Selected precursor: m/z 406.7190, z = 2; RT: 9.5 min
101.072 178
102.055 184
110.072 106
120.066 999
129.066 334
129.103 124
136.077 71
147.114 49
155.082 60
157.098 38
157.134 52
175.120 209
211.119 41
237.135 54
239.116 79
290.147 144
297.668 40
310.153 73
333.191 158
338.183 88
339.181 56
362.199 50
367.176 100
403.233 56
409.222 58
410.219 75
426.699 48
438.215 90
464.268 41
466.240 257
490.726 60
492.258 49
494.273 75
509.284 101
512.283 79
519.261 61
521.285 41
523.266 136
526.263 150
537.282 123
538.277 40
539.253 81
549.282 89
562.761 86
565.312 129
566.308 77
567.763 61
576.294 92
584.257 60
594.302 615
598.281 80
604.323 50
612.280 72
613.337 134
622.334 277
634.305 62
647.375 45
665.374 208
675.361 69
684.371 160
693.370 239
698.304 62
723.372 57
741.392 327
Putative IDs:
1. AGATHVGVT - very strong
Mods: none | Molecular formula: C34H57N11O12 | Theoretical neutral mass: 811.4188 Da | Backbone bonds with an ion: 8 of 8 | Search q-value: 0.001 | Protein: Homocitrate synthase NifV (SAMN02745219_02409, A0A1M6IT90) | Measured neutral mass: 811.423 Da | Specificity: one end was not made by the enzyme | Stretches of unproven order: none
Fragment ions:
120.066: y(1)
512.283: y(5)
613.337: y(6)
684.371: y(7)
741.392: y(8)
129.066: b(2)
438.215: b(5)
537.282: b(6)
594.302: b(7)
693.370: b(8)
102.055: y(1)-H2O
494.273: y(5)-H2O
576.294: b(7)-H2O
675.361: b(8)-H2O
338.183: b(8)-H2O++
101.072: a(2)
410.219: a(5)
509.284: a(6)
566.308: a(7)
665.374: a(8)
129.103: internal VG-CO
157.098: internal VG
211.119: internal TH-CO
237.135: internal HV
239.116: internal TH
310.153: internal ATH
367.176: internal GATH
409.222: internal ATHV
110.072: H immonium

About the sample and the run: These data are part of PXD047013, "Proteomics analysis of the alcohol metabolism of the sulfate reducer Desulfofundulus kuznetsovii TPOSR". Sampled organism(s): Desulfofundulus sp. TPOSR. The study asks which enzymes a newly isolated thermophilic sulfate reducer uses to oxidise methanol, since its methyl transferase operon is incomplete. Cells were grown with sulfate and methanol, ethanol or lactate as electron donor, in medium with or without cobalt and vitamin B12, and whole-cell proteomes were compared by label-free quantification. Recorded for this sample: strain: TPOSR (DSM 110707); genome: GCF_011393055.1; material: cells; treatment: lactate (20 mM) as electron donor; time: mid-exponential phase. The protease used was trypsin. Run on Orbitrap Exploris 480, fragmented with HCD.